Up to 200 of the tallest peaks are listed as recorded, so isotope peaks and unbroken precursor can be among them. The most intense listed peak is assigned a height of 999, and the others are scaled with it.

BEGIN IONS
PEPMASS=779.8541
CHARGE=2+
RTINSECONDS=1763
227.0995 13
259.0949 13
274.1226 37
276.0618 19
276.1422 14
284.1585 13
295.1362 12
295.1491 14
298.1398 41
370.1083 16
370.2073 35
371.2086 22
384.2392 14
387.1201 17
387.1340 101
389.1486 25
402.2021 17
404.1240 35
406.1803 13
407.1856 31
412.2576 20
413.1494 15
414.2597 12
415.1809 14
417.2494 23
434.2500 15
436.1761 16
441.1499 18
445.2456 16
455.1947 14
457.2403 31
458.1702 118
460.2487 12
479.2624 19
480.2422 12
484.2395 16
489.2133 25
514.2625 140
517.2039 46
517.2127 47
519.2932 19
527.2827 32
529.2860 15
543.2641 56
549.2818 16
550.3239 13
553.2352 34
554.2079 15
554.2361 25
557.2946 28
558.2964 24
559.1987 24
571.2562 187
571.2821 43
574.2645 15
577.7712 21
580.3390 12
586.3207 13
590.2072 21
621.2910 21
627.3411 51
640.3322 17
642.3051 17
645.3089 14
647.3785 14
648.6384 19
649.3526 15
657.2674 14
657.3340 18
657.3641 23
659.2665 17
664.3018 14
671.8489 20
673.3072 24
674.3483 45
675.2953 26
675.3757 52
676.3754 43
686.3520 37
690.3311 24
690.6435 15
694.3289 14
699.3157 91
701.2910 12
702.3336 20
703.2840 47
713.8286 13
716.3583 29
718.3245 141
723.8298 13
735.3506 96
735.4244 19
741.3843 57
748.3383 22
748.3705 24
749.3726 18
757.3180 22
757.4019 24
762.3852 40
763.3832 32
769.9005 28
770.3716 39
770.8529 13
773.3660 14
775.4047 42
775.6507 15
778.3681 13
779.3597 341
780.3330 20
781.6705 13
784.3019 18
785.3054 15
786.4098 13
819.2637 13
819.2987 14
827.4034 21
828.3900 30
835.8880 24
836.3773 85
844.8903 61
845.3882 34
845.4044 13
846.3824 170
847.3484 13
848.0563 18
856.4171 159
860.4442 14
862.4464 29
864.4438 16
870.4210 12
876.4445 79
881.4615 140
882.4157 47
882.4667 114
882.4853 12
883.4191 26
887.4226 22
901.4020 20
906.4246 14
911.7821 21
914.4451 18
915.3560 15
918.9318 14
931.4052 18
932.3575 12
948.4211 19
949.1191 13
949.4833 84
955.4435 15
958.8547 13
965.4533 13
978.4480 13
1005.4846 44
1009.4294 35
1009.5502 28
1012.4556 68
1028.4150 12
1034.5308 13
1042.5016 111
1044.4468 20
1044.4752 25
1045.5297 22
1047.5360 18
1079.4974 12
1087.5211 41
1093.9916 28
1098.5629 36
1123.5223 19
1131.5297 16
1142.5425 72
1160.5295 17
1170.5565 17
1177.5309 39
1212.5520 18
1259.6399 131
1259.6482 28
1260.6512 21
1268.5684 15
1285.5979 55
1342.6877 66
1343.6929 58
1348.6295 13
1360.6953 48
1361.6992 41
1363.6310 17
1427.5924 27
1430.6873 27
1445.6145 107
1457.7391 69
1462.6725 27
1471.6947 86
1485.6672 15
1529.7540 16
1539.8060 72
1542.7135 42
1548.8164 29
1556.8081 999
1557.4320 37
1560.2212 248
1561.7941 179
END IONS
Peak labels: 370.2073 = y3 +LTH | 457.2403 = y4 +S | 514.2625 = y5 +G | 627.3411 = y6 +L | 741.3843 = y7 +N | 856.4171 = y8 +D | 1042.5016 = y9 +W | 1170.5565 = y10 +Q | 1285.5979 = y11 +D | 1445.6145 = y12 +C[+57.0215] | 274.1226 = b2 +IC[+57.0215] | 389.1486 = b3 +D | 517.2039 = b4 +Q | 703.2840 = b5 +W | 932.3575 = b7 +DN | 1268.5684 = y11-NH3 | 1427.5924 = y12-H2O | 1028.4150 = b8-NH3 | 489.2133 = a4 | 675.2953 = a5 | 770.8529 = parent-H2O++
Candidate peptides:
  IC[+57.0215]DQWDNLGSLTH (confidence 0.99)
Formula: C66H99N19O23S; Calculated mass: 1557.6882 Da; Precursor error: +3.5 ppm; Matched intensity: 13%; Bonds covered: 10 of 12; Protein match: Alpha-actinin-4 (Actn4, P57780); Neutral mass: 1557.694 Da; Order taken from the database: L11-H13

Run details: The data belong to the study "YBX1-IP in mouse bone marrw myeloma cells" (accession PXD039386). Organism: Mus musculus. Cell lysis, YBX1 immunoprecipitation, SDS-PAGE, in-gel reduction (DTT), alkylation (iodoacetamide) and trypsin digestion, peptide extraction with acetonitrile/formic acid; LC-MS/MS on Q Exactive HF. Recorded for this sample: material: bone marrow myeloma cells; treatment: immunoprecipitation with anti-YBX1 antibody; extract: YBX1 immunoprecipitate, in-gel trypsin digest. Proteolysis: trypsin. These are CID spectra acquired on Q Exactive HF.